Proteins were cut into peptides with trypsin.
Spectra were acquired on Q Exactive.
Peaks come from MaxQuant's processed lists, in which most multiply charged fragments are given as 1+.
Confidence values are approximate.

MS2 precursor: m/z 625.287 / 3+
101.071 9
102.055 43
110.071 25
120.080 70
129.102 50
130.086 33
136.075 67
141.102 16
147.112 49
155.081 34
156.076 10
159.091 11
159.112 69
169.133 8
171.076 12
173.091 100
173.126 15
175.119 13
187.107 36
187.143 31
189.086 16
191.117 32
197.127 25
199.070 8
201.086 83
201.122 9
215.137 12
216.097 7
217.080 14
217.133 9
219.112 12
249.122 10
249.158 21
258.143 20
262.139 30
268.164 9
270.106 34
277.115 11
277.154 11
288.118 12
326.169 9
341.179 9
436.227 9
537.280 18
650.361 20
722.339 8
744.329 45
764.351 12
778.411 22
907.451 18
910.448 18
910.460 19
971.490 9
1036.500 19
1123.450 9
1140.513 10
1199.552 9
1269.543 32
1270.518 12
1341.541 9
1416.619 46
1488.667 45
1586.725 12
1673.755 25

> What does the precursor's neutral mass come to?
With 1.00728 as the proton mass, (m/z − 1.00728) × 3 = 1872.839 Da.

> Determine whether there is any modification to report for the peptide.
Modifications to report: none.

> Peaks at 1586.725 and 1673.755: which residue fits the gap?
Difference 87.030, in line with serine (S) (residue mass 87.032).

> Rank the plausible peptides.
#1 AESVAFEDDYRESLDK (99%)

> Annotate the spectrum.
* 102.055 = imm E
* 120.080 = imm F
* 129.102 = y1-H2O
* 130.086 = y1-NH3
* 136.075 = imm Y
* 147.112 = y1
* 159.112 = SV-CO internal
* 173.091 = a2
* 173.126 = SL-CO internal
* 187.107 = SV internal
* 189.086 = ES-CO internal
* 191.117 = AF-CO internal
* 199.070 = ES-H2O internal
* 201.086 = b2
* 201.122 = SL internal
* 217.080 = ES internal
* 219.112 = AF internal
* 249.122 = FE-CO internal
* 258.143 = SVA internal
* 262.139 = y2
* 270.106 = b3-H2O
* 277.115 = FE internal
* 288.118 = b3
* 744.329 = y12 2+
* 910.460 = y7
* 1140.513 = y9
* 1269.543 = y10
* 1416.619 = y11
* 1586.725 = y13
* 1673.755 = y14